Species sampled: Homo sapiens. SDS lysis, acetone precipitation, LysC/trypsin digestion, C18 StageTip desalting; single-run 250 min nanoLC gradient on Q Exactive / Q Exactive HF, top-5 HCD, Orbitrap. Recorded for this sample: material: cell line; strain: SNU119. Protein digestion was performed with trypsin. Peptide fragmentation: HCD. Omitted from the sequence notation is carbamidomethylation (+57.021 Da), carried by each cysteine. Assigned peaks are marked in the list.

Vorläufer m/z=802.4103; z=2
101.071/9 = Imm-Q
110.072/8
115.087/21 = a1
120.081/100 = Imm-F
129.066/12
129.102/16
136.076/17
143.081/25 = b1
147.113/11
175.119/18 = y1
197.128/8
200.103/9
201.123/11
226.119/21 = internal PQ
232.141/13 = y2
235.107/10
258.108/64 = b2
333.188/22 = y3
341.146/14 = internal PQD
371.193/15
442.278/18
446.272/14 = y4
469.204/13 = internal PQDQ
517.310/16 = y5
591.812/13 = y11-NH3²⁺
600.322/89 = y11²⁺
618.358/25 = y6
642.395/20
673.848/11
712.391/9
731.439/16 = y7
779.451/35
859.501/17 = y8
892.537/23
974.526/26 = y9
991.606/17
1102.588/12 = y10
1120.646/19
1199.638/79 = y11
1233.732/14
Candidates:
  (carb)-VDFPQDQLTALTGR, 99%
Chemical formula: C69H110N20O24 | Share of listed intensity explained: 69% | Backbone bonds with an ion: 13 of 13 | From protein: Malate dehydrogenase, mitochondrial (MDH2, P40926) | Residues: 216-229 | Protein's organism: Homo sapiens | Residues the ladder does not order: none